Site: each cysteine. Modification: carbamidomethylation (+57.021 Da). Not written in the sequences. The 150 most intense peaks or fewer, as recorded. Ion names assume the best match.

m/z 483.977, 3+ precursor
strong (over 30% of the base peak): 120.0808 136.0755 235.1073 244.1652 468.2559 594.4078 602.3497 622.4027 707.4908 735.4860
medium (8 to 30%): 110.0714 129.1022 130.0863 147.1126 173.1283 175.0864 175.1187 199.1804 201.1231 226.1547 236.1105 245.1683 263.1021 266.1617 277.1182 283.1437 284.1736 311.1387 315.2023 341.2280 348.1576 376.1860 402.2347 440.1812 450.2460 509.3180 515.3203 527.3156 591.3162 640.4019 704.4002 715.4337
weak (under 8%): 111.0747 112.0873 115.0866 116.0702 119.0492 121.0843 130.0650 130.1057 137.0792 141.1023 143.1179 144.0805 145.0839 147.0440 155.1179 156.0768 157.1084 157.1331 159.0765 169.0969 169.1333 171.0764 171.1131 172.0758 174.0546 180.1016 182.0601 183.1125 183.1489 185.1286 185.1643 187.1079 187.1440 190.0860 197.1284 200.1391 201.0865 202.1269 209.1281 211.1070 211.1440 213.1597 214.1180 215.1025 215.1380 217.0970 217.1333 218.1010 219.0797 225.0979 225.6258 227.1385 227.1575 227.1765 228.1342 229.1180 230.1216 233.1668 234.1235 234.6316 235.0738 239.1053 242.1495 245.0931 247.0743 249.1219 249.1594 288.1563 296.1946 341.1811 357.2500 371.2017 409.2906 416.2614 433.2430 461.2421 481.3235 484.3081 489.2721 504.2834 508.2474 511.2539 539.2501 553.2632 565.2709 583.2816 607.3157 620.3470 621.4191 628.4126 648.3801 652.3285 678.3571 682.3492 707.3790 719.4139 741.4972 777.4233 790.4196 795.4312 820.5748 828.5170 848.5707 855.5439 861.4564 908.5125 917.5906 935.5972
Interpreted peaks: 147.11 (y1 +K) | 244.17 (y2 +P) | 315.20 (y3 +A) | 402.23 (y4 +S) | 515.32 (y5 +L) | 602.35 (y6 +S) | 715.43 (y7 +I) | 828.52 (y8 +L) | 185.13 (b2 +AL) | 341.23 (b3 +R) | 509.32 (b5 +PA) | 622.40 (b6 +L) | 735.49 (b7 +L) | 848.57 (b8 +I) | 935.60 (b9 +S) | 129.10 (y1-18) | 130.09 (y1-17) | 226.15 (y2-18) | 227.14 (y2-17) | 249.16 (y5-18^2) | 917.59 (b9-18) | 157.13 (a2) | 481.32 (a5) | 594.41 (a6) | 707.49 (a7) | 820.57 (a8) | 288.16 (int(SLS)) | 112.09 (immonium R-17) | 130.11 (y1-18 iso1) | 227.16 (y2-18 iso1) | 245.17 (y2 iso1)
Peptide matches:
1. ALRPALLISLSAPK, 99%
Modifications: none
Calculated mass: 1448.9079 Da
Bond coverage: 11 of 13
Observed mass: 1448.909 Da
Order taken from the database: A1-L2, P4-A5

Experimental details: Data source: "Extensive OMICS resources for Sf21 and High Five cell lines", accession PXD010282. The study's record names Spodoptera frugiperda and Trichoplusia ni. Sample details: strain: Sf21; material: cells; extract: tryptic peptides, high pH reversed-phase prefractionated; method: MaxQuant Andromeda peak list, HCD FTMS. Digest: trypsin. Processing: isotope clusters collapsed and converted to charge 1; other peaks left as measured.